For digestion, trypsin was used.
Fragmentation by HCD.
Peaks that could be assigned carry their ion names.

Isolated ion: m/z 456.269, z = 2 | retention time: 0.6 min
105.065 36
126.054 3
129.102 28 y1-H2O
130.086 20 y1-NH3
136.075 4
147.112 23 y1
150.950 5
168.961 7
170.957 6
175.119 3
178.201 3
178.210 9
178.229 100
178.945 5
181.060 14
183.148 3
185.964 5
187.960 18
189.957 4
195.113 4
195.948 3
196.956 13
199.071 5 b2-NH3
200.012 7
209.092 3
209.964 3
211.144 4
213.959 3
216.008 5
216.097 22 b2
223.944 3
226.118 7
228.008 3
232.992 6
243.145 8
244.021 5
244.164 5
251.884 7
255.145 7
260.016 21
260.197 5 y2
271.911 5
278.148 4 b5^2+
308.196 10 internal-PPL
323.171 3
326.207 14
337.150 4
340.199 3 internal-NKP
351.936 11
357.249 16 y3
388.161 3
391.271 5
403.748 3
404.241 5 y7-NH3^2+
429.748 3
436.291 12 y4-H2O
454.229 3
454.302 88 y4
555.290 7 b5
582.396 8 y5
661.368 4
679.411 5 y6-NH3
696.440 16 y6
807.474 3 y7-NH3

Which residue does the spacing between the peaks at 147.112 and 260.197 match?
For a gap of 113.085, the match is leucine or isoleucine (L/I), with residue mass 113.084.

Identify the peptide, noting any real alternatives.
{"SQNKPPLK": 0.99}